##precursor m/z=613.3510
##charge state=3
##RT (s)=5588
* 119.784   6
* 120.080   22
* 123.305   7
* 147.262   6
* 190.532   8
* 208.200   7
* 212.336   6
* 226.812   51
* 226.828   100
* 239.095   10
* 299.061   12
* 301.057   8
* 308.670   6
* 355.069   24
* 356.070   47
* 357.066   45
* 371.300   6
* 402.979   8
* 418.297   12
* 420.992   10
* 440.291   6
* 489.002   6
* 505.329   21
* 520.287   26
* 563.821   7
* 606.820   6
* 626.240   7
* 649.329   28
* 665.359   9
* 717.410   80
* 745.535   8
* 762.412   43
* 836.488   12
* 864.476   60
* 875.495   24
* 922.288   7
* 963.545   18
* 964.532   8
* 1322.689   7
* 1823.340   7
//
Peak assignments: 520.287 [y4], 649.329 [y5], 762.412 [y6], 875.495 [y7], 418.297 [b1], 505.329 [b2], 717.410 [b4], 864.476 [b5], 963.545 [b6], 120.080 [immonium F]
Matches:
#1 [TMTpro]-ISPDFVLLEFTRP - 99%
Modified residues: a TMTpro tag on the N-terminus
Elemental formula: C81[13C]7H137N17[15N]2O23
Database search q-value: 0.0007
Protein match: Glycosyltransferase RgtA/B/C/D-like domain-containing protein (Bd3831, Q6MGU0)
Organism: Bdellovibrio bacteriovorus
Observed mass: 1837.031 Da

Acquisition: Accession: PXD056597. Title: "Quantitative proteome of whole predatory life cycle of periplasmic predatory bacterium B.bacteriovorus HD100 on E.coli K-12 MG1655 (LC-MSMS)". In terms of species, the sample is from Bdellovibrio bacteriovorus HD100. Recorded for this sample: strain: HD100 and K-12 MG1655; material: cell pellet; genotype: wild type; medium: Ca/HEPES buffer. The proteins had been digested by trypsin. Instrument = Orbitrap Fusion Lumos.